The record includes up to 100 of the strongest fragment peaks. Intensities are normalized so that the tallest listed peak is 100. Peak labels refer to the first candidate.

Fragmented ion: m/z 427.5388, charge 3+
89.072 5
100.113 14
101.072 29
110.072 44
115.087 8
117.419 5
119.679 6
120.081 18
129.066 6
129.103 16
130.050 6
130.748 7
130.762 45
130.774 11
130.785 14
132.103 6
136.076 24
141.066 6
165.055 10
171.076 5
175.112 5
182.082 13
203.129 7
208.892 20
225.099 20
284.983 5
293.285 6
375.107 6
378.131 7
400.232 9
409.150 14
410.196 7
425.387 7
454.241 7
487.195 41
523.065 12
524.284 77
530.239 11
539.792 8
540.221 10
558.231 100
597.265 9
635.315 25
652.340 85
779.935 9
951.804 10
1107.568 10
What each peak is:
| m/z | ion |
|---|---|
| 558.231 | b5 |
| 652.340 | y5 |
| 524.284 | y4 |
| 110.072 | immonium H |
| 487.195 | b4 |
| 101.072 | immonium Q |
| 635.315 | y5-NH3 |
| 136.076 | immonium Y |
| 225.099 | b2 |
| 120.081 | immonium F |
| 182.082 | y1 |
| 530.239 | a5 |
| 540.221 | b5-H2O |
Best hit: HSFDAAQSRVY
How sure: 0.99
Mods: none
Elemental formula: C56H81N17O18
Intensity explained: 60%
Bond coverage: 6 of 10
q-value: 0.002
From protein: Regulator of G-protein signaling 18 (RGS18, Q9NS28)
Measured neutral mass: 1279.595 Da
Stretches of unproven order: H1-S2, F3-D4, S8-V10

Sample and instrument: The origin of the sample is Homo sapiens. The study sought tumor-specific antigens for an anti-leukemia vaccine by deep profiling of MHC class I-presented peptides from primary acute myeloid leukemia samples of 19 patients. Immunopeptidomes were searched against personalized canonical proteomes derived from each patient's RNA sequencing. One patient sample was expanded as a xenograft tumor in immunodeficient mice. Sample details: material: leukemic blasts; clinical group: acute myeloid leukemia; extract: MHC class I peptides. Was there a digestion step? No, the peptides were measured without protease treatment. Acquisition was done on Q Exactive HF.